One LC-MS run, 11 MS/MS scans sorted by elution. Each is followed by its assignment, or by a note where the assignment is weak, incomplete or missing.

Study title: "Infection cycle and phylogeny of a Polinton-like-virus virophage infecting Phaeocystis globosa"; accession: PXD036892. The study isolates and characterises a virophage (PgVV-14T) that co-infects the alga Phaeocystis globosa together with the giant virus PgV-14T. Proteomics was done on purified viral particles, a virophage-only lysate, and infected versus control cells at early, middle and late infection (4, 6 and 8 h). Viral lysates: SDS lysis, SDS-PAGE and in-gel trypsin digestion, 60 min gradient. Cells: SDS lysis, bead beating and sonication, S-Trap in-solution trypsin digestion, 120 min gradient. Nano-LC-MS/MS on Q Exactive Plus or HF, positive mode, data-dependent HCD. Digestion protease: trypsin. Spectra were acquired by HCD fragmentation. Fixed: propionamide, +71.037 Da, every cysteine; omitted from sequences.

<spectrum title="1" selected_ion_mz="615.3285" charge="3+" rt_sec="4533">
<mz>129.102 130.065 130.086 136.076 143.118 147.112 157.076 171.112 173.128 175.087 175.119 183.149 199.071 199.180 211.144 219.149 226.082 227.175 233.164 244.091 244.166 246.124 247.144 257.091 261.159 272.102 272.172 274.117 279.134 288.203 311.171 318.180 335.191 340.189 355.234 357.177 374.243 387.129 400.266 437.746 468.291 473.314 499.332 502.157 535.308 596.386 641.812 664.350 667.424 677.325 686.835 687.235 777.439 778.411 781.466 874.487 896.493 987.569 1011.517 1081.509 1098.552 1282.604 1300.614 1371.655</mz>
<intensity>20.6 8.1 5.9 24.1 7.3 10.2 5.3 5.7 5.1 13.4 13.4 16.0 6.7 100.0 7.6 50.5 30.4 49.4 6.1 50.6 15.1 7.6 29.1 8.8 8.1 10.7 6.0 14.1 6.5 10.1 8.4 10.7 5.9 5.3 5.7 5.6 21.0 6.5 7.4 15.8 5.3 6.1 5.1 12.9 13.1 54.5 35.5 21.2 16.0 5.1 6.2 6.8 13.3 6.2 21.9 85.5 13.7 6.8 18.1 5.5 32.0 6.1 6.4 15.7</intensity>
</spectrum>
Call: LIFVAW[Oxidation]SDDNAPVRPK
Estimated probability: 90%
Intensity explained: 57%; Bonds covered: 14 of 15; Protein: ADF-H domain-containing protein (PANT1444_LOCUS8595, A0A7S0HFZ0)
What each peak is:
- 147.112: y1+
- 244.166: y2+
- 400.266: y3+
- 499.332: y4+
- 596.386: y5+
- 667.424: y6+
- 781.466: y7+
- 896.493: y8+
- 1011.517: y9+
- 1098.552: y10+
- 1300.614: y11+
- 1371.655: y12+
- 227.175: b2+
- 374.243: b3+
- 473.314: b4+
- 129.102: y1-H2O+
- 130.086: y1-NH3+
- 1282.604: y11-H2O+
- 641.812: y11-H2O++
- 677.325: y12-H2O++
- 199.180: a2+
- 143.118: int(VA-CO)
- 171.112: int(VA)
- 219.149: int(FV-CO)
- 233.164: int(IF-CO)
- 246.124: int(AW[Oxidation]-CO)
- 247.144: int(FV)
- 261.159: int(IF)
- 274.117: int(AW[Oxidation])
- 318.180: int(FVA)

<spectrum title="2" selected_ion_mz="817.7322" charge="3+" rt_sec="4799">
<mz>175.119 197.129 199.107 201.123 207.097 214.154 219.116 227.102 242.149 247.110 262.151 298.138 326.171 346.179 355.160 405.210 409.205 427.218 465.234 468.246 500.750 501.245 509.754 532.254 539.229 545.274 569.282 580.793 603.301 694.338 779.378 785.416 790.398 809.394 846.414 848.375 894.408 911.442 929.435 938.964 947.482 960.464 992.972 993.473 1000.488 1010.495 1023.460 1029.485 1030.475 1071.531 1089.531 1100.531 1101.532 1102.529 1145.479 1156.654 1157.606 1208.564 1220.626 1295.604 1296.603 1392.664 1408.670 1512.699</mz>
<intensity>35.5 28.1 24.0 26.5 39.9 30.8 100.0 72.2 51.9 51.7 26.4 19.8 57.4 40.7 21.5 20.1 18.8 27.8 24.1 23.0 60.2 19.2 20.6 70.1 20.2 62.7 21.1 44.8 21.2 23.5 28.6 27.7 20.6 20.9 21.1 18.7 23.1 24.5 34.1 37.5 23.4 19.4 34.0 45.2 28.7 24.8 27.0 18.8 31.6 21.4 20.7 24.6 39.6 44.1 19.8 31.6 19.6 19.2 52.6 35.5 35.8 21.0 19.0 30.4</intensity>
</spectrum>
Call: no reliable match

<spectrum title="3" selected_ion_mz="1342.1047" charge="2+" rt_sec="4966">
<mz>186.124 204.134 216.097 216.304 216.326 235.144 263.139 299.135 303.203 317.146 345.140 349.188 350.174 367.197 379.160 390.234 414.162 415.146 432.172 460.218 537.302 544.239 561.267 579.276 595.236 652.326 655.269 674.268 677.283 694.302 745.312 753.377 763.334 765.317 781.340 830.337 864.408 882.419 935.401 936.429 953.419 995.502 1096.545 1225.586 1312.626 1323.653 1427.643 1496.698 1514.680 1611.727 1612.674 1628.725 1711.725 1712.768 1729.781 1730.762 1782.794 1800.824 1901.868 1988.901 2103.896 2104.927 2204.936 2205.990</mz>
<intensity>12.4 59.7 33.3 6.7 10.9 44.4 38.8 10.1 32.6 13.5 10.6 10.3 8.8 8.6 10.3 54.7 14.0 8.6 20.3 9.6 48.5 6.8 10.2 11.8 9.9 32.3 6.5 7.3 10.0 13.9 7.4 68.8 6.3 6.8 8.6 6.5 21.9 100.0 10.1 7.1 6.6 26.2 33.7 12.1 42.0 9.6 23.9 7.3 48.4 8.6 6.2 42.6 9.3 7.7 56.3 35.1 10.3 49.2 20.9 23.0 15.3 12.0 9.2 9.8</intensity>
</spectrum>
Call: VYSQTDSTATNSDSETIETDFSVGK picked at isotope +1
Estimated probability: 99%
Intensity explained: 83%; Bonds covered: 22 of 24; Protein: Chaperone protein DnaK (dnaK, R9ZRZ3)
What each peak is:
- 204.134: y2+
- 303.203: y3+
- 390.234: y4+
- 537.302: y5+
- 652.326: y6+
- 753.377: y7+
- 882.419: y8+
- 995.502: y9+
- 1096.545: y10+
- 1225.586: y11+
- 1312.626: y12+
- 1427.643: y13+
- 1514.680: y14+
- 1628.725: y15+
- 1729.781: y16+
- 1800.824: y17+
- 1901.868: y18+
- 1988.901: y19+
- 2103.896: y20+
- 2204.936: y21+
- 263.139: b2+
- 350.174: b3+
- 579.276: b5+
- 694.302: b6+
- 781.340: b7+
- 953.419: b9+
- 186.124: y2-H2O+
- 864.408: y8-H2O+
- 1712.768: y16-NH3+
- 460.218: b4-H2O+
- 561.267: b5-H2O+
- 677.283: b6-NH3+
- 763.334: b7-H2O+
- 935.401: b9-H2O+
- 235.144: a2+
- 216.097: int(SQ)
- 299.135: int(SQT-H2O)
- 317.146: int(SQT)
- 345.140: int(QTD)
- 379.160: int(YSQ)
- 432.172: int(SQTD)

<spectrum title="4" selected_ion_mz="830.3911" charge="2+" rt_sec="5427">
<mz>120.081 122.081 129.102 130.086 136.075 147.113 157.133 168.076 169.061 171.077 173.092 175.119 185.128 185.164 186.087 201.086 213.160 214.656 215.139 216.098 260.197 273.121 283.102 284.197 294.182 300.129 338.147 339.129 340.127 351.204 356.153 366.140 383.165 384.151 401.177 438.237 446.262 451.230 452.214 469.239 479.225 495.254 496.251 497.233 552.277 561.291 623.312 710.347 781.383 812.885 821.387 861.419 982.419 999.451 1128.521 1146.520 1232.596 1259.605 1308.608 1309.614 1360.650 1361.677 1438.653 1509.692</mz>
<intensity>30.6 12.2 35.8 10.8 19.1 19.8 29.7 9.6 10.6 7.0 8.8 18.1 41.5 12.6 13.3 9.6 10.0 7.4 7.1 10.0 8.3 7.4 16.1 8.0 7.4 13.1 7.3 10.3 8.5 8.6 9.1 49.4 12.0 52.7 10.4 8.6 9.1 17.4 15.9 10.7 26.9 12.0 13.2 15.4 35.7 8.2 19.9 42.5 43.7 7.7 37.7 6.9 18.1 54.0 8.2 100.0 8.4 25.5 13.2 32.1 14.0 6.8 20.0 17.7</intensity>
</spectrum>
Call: QGNTLFW[Dioxidation]ASAGGSGFK
Estimated probability: 90%
Intensity explained: 62%; Bonds covered: 14 of 15; Protein: Small ribosomal subunit protein uS11c (rps11, G9FI80)
What each peak is:
- 147.113: y1+
- 294.182: y2+
- 351.204: y3+
- 438.237: y4+
- 495.254: y5+
- 552.277: y6+
- 623.312: y7+
- 710.347: y8+
- 781.383: y9+
- 999.451: y10+
- 1146.520: y11+
- 1259.605: y12+
- 1360.650: y13+
- 186.087: b2+
- 300.129: b3+
- 401.177: b4+
- 129.102: y1-H2O+
- 130.086: y1-NH3+
- 982.419: y10-NH3+
- 168.076: b2-H2O+
- 169.061: b2-NH3+
- 283.102: b3-NH3+
- 383.165: b4-H2O+
- 384.151: b4-NH3+
- 496.251: b5-H2O+
- 497.233: b5-NH3+
- 821.387: prec-H2O++
- 215.139: int(TL)
- 216.098: int(NT)
- 273.121: int(GNT)
- 479.225: int(LFW[Dioxidation])
- 120.081: F immonium

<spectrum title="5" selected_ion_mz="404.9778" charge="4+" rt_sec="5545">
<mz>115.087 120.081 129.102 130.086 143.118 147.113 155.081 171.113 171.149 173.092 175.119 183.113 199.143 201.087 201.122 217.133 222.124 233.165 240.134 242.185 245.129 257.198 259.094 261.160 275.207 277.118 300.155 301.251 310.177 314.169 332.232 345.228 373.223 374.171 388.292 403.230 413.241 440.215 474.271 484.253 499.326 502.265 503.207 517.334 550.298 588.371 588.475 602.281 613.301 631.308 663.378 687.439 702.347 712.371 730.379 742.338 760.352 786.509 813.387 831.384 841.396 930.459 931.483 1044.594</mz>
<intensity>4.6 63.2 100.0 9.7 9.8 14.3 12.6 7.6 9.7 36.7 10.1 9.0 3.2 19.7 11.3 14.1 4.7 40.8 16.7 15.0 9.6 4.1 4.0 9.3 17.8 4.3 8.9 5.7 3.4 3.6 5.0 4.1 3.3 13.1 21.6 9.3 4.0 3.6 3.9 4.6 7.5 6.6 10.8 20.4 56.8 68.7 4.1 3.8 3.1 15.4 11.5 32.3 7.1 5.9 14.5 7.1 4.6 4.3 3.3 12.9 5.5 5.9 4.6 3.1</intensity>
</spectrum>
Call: no confident match

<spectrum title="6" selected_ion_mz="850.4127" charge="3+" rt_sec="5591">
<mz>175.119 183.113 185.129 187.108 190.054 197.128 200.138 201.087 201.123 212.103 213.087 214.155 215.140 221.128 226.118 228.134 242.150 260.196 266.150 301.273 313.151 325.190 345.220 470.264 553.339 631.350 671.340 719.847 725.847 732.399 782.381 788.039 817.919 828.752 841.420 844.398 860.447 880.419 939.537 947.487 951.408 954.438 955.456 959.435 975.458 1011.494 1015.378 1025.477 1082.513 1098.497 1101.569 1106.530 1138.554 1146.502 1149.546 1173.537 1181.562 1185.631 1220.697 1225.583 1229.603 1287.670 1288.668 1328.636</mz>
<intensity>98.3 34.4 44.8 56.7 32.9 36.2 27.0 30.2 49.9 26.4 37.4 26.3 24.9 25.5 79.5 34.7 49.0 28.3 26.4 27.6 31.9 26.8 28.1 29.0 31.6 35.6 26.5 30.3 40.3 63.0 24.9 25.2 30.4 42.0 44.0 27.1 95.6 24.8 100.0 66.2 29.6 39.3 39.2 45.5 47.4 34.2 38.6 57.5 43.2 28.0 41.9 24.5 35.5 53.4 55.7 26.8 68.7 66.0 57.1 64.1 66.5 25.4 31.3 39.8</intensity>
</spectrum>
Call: SVSDNDIRKYEM[Oxidation]FSQTLQQSR picked at isotope +1
Estimated probability: 80%
What each peak is:
- 175.119: y1+
- 631.350: y5+
- 732.399: y6+
- 947.487: y8+
- 1181.562: y19++
- 788.039: y19+++
- 187.108: b2+
- 959.435: b16++
- 844.398: prec-NH3+++

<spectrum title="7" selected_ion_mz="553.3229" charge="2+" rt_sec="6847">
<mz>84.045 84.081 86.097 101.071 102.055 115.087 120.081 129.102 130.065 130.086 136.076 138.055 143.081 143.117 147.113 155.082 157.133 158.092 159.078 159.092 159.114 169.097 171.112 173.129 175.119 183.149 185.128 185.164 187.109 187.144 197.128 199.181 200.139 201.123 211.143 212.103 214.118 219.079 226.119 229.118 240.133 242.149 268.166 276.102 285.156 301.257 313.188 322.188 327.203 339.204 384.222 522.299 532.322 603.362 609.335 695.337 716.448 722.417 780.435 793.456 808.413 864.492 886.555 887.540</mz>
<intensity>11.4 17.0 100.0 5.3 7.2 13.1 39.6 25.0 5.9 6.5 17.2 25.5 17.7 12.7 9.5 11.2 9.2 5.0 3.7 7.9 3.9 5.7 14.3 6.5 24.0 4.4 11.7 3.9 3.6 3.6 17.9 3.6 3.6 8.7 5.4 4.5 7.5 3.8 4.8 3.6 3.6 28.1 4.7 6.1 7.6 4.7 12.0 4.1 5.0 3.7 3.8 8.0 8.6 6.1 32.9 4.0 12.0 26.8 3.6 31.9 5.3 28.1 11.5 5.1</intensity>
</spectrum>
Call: AM[Oxidation]GLLAPLFR picked at isotope +1
Estimated probability: 75%
What each peak is:
- 175.119: y1+
- 322.188: y2+
- 532.322: y4+
- 603.362: y5+
- 716.448: y6+
- 886.555: y8+
- 219.079: b2+
- 276.102: b3+
- 158.092: y1-NH3+
- 155.082: b2-CH4SO+
- 212.103: b3-CH4SO+
- 86.097: L/I immonium
- 120.081: F immonium

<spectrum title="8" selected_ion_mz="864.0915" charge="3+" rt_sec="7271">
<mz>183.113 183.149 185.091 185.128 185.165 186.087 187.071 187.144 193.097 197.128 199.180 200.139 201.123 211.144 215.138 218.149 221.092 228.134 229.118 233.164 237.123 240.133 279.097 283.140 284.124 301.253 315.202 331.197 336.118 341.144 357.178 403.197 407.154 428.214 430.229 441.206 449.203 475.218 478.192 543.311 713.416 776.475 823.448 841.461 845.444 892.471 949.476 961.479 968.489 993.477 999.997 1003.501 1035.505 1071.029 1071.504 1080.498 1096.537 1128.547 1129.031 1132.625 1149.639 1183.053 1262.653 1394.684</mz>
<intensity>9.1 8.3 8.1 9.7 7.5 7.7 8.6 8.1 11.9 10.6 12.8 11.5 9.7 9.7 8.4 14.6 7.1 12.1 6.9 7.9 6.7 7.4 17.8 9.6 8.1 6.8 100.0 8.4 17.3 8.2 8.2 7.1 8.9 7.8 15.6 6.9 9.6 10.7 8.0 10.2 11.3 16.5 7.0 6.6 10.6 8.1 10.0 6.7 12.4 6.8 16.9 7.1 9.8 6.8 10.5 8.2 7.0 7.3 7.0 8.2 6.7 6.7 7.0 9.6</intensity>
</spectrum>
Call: LGYDAATNEFLDM[Oxidation]YKQGIIDPAK picked at isotope +1
Estimated probability: 99%
Intensity explained: 57%; Bonds covered: 13 of 22; Protein: Chaperonin GroEL, chloroplastic (groEL, R9ZTP7)
What each peak is:
- 218.149: y2+
- 315.202: y3+
- 430.229: y4+
- 543.311: y5+
- 713.416: y7+
- 841.461: y8+
- 1132.625: y10+
- 1394.684: y12+
- 949.476: y16++
- 999.997: y17++
- 1035.505: y18++
- 1071.029: y19++
- 1128.547: y20++
- 449.203: b4+
- 1080.498: b19++
- 200.139: y2-H2O+
- 201.123: y2-NH3+
- 1262.653: y11-NH3+
- 1096.537: y20-CH4SO++
- 1071.504: b19-H2O++
- 1129.031: b20-H2O++
- 186.087: int(QG)
- 187.071: int(DA)
- 193.097: int(GY-CO)
- 221.092: int(GY)
- 229.118: int(LD)
- 279.097: int(YD)
- 284.124: int(DPA)
- 336.118: int(GYD)
- 407.154: int(GYDA)

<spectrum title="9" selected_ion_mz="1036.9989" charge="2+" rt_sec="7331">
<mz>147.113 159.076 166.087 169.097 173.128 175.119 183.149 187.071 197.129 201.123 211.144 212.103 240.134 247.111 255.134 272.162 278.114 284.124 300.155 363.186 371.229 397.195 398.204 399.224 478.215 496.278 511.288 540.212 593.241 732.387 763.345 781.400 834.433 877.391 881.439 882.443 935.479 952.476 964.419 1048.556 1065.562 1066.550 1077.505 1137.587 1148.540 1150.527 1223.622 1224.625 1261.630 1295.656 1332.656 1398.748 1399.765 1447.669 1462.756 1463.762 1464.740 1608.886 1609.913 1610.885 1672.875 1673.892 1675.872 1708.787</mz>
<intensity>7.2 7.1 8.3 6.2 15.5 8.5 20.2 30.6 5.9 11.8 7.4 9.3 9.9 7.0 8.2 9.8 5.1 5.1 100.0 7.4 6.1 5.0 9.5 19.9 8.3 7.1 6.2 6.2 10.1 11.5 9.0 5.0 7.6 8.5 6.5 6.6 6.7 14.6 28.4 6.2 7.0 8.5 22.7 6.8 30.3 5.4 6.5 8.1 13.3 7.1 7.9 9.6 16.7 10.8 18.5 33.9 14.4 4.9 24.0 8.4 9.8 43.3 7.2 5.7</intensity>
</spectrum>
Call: SLYGGFDALALSNGLDDSEK picked at isotope +1
Estimated probability: 99%
Intensity explained: 37%; Bonds covered: 13 of 19; Protein: Uncharacterized protein (PANT1444_LOCUS12548, A0A7S0ESG6)
What each peak is:
- 147.113: y1+
- 363.186: y3+
- 478.215: y4+
- 593.241: y5+
- 763.345: y7+
- 877.391: y8+
- 964.419: y9+
- 1077.505: y10+
- 1148.540: y11+
- 1261.630: y12+
- 1332.656: y13+
- 1708.787: y17+
- 201.123: b2+
- 173.128: a2+
- 272.162: int(ALS)
- 278.114: int(YGG)
- 300.155: int(DAL)

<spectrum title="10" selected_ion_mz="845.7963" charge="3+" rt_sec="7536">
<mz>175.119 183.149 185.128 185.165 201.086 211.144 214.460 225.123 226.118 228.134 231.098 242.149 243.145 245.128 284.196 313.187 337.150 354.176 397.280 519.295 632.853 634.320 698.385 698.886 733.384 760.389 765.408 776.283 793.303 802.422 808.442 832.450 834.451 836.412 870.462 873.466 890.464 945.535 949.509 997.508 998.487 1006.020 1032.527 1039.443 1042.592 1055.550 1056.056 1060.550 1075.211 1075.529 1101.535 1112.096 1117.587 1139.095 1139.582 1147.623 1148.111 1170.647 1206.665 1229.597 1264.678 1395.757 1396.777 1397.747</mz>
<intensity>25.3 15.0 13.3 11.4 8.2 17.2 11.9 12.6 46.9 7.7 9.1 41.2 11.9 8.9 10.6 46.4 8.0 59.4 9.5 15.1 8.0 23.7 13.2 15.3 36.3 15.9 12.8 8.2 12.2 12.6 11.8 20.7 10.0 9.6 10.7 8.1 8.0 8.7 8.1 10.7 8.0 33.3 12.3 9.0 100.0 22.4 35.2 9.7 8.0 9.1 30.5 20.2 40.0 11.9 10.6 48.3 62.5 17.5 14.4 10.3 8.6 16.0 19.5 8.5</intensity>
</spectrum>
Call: unidentified

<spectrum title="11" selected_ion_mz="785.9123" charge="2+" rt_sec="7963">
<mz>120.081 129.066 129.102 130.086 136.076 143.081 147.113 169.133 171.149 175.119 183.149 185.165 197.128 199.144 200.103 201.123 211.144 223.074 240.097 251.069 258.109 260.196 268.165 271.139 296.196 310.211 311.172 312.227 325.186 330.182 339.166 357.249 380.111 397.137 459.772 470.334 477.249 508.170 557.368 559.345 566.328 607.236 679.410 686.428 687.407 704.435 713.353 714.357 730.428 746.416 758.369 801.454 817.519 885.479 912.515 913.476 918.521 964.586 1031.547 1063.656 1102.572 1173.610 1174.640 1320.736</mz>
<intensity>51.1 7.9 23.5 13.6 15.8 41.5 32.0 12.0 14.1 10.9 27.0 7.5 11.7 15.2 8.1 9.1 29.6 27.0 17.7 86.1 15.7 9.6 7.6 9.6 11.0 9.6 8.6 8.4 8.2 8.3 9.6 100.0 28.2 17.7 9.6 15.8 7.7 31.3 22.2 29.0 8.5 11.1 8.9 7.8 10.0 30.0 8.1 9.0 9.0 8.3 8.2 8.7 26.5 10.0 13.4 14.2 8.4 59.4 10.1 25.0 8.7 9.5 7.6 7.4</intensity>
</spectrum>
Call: SM[Dioxidation]EQVFLFSLPIK
Estimated probability: 85%
Intensity explained: 61%; Bonds covered: 11 of 12
What each peak is:
- 147.113: y1+
- 260.196: y2+
- 357.249: y3+
- 470.334: y4+
- 557.368: y5+
- 704.435: y6+
- 817.519: y7+
- 964.586: y8+
- 1063.656: y9+
- 251.069: b2+
- 380.111: b3+
- 508.170: b4+
- 607.236: b5+
- 129.102: y1-H2O+
- 130.086: y1-NH3+
- 686.428: y6-H2O+
- 687.407: y6-NH3+
- 223.074: a2+
- 183.149: int(LP-CO)
- 201.123: int(SL)
- 211.144: int(LP)
- 240.097: int(EQ-H2O)
- 258.109: int(EQ)
- 120.081: F immonium